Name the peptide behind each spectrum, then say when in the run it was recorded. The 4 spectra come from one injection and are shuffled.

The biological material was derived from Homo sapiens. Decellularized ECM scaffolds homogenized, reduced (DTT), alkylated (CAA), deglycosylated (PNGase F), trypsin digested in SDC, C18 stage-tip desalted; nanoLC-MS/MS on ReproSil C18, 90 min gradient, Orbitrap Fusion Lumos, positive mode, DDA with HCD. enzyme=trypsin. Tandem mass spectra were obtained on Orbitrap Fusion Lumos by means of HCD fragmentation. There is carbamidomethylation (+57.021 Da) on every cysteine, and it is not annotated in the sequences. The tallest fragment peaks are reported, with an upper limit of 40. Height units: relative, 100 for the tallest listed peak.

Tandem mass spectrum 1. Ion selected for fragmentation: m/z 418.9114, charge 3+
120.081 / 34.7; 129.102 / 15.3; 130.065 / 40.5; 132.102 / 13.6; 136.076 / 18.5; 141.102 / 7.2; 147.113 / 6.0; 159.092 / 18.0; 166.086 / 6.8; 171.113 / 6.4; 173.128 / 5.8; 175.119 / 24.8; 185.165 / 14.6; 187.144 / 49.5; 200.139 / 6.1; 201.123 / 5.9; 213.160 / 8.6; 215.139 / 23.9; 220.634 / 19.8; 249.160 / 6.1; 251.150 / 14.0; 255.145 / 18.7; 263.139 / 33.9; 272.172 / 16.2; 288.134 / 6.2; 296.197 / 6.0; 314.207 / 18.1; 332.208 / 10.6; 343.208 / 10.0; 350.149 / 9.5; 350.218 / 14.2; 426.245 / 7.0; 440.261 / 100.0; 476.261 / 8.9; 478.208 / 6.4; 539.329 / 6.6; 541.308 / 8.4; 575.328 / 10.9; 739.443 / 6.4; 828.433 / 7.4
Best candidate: TIVITWTPAPR
P(correct): 99%
Peak identities:
* 159.092 = Imm-W
* 175.119 = y1
* 185.165 = int IV-CO
* 187.144 = a2
* 213.160 = int IV
* 215.139 = b2
* 220.634 = y4++
* 255.145 = y2-NH3
* 272.172 = y2
* 288.134 = int TW
* 296.197 = b3-H2O
* 314.207 = b3
* 343.208 = y3
* 440.261 = y4
* 541.308 = y5
* 828.433 = y7
Eluted at 45.3 min

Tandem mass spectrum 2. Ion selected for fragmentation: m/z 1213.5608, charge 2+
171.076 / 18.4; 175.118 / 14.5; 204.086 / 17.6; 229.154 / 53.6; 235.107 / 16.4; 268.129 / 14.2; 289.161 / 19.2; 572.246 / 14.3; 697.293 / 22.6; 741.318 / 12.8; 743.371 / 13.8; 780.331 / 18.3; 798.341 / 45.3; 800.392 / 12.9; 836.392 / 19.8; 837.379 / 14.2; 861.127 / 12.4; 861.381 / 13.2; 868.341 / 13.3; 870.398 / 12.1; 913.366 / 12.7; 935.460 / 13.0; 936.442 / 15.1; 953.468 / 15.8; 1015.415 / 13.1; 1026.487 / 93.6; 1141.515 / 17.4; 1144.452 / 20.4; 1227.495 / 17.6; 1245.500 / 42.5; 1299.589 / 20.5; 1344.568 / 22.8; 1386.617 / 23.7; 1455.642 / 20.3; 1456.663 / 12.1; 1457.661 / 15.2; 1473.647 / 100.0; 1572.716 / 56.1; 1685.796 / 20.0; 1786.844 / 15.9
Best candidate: FSFSGNTLVSSSADPEGHFETPI
P(correct): 99%
Peak identities:
* 229.154 = y2
* 235.107 = b2
* 697.293 = int PEGHFE
* 741.318 = b7
* 743.371 = y6
* 800.392 = y7
* 836.392 = b8-H2O
* 837.379 = b8-NH3
* 935.460 = b9-H2O
* 936.442 = b9-NH3
* 953.468 = b9
* 1026.487 = y9
* 1141.515 = y10
* 1299.589 = y12
* 1386.617 = y13
* 1455.642 = y14-H2O
* 1473.647 = y14
* 1572.716 = y15
* 1685.796 = y16
* 1786.844 = y17
Eluted at 51.1 min

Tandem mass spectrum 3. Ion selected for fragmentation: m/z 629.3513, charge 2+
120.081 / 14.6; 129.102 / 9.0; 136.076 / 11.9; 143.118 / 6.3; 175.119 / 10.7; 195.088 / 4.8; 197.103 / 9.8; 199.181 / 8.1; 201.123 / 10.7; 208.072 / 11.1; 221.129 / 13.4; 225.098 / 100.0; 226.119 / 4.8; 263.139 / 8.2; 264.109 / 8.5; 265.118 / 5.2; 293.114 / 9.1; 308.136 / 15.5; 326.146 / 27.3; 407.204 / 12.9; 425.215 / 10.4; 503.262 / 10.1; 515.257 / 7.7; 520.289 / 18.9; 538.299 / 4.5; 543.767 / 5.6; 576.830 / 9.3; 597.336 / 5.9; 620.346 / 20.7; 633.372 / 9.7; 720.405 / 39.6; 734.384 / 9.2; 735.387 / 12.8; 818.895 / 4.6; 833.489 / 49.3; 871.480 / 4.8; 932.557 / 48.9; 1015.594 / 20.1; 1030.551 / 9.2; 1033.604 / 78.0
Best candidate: SHTVISLPTFR
P(correct): 99%
Peak identities:
* 120.081 = Imm-F
* 175.119 = y1
* 197.103 = a2
* 201.123 = int TV
* 225.098 = b2
* 308.136 = b3-H2O
* 326.146 = b3
* 407.204 = b4-H2O
* 425.215 = b4
* 503.262 = y4-NH3
* 520.289 = y4
* 538.299 = b5
* 576.830 = y10-H2O++
* 620.346 = p-H2O++
* 633.372 = y5
* 720.405 = y6
* 833.489 = y7
* 932.557 = y8
* 1015.594 = y9-H2O
* 1033.604 = y9
Eluted at 41.5 min

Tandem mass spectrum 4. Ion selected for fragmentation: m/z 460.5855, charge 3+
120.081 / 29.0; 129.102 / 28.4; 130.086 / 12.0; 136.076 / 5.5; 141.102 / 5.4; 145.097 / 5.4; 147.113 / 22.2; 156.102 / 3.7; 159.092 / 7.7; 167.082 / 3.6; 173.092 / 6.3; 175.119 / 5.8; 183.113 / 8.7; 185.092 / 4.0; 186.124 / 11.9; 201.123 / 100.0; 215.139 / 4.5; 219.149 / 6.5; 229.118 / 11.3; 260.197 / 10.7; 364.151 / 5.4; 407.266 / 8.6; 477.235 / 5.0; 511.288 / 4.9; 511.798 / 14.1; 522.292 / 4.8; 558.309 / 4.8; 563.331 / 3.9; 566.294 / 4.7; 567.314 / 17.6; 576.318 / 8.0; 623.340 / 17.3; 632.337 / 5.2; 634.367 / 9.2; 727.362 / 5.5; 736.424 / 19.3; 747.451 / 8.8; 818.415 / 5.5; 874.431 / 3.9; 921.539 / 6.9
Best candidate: DLETGKITDFIK
P(correct): 99%
Peak identities:
* 120.081 = Imm-F
* 129.102 = y1-H2O
* 130.086 = y1-NH3
* 147.113 = y1
* 186.124 = int GK
* 201.123 = a2
* 215.139 = int IT
* 229.118 = b2
* 260.197 = y2
* 364.151 = int TDF
* 407.266 = y3
* 477.235 = int ITDF
* 511.798 = y9++
* 522.292 = y4
* 567.314 = y10-H2O++
* 576.318 = y10++
* 623.340 = y5
* 736.424 = y6
* 921.539 = y8
Eluted at 42.9 min